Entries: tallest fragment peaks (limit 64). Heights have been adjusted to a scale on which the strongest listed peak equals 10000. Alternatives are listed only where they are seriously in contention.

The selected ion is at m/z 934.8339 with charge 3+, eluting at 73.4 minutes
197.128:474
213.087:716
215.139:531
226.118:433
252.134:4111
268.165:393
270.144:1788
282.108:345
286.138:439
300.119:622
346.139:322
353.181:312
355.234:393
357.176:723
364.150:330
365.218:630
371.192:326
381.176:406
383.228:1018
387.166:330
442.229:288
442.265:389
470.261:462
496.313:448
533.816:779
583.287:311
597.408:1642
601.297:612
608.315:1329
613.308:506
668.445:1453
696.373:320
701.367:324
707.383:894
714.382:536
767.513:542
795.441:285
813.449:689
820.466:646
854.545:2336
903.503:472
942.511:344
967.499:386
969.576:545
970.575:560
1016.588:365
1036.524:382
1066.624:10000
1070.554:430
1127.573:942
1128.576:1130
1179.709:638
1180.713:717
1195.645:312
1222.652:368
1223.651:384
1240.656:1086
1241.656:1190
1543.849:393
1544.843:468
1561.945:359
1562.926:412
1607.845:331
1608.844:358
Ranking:
* AIDGLITNFHLPESTLLM(ox)LVSAFAGR (0.90)
Modified residues: oxidation on M18 | Formula: C127H204N32O37S | Precursor mass error: +0.5 ppm | Share of listed intensity explained: 18% | Cleavages seen: 7 of 25 | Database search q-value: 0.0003 | Protein match: S-adenosylmethionine:tRNA ribosyltransferase-isomerase (queA, L7VRV4) | Order not fixed by the main ion series: A1-G4, I6-L11, P12-L17, S21-R26
Marked peaks: 357.18 b4+; 442.27 a5+; 470.26 b5+; 608.32 y6+; 707.38 y7+; 820.47 y8+; 903.50 y9-CH4SO+; 967.50 y9+; 1016.59 y10-CH4SO+; 1195.65 b11+; 1223.65 y22++; 1241.66 b23-H2O++; 1543.85 y15-CH4SO+; 1544.84 y15-CH4SO+ 13C; 1607.85 y15+; 1608.84 y15+ 13C

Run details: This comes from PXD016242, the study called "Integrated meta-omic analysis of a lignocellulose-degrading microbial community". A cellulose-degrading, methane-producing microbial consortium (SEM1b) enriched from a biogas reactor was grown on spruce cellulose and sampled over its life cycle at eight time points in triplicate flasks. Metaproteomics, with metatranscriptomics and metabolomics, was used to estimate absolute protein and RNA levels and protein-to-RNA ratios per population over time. For digestion, trypsin was used. Mass spectrometer Q Exactive, fragmentation HCD.